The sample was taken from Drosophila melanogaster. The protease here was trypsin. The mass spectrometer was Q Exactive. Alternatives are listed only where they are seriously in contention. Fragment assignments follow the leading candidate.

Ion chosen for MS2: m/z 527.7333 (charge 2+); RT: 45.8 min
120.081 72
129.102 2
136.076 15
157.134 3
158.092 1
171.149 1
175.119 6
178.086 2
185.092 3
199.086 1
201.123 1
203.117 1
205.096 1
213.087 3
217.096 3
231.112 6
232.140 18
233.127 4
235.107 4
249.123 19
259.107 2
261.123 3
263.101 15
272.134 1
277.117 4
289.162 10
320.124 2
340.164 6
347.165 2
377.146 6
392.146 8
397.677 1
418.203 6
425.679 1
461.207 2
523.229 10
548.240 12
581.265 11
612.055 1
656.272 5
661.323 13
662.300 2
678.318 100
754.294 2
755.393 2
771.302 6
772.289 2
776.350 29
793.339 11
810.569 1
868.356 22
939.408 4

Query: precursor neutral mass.
The value is 1053.452 Da, the product of (m/z − 1.00728) and 2.

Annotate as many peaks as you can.
678.32 [y5]; 120.08 [imm F]; 136.08 [imm Y]; 263.10 [int FD]; 581.27 [y4]; 793.34 [y6]; 289.16 [y2]; 377.15 [b4]; 418.20 [y3]; 175.12 [y1]; 235.11 [int FD-CO]; 233.13 [int PY-CO]; 185.09 [int DP-CO]; 261.12 [int PY]; 213.09 [int DP]; 320.12 [int GFD]; 272.13 [y2-NH3]; 205.10 [int GF]; 158.09 [y1-NH3]

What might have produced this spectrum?
GGFDPYENR
Confidence: secure, 99%

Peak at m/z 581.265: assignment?
The ion y4 accounts for m/z 581.265: the last 4 residues (YENR), charge 1+.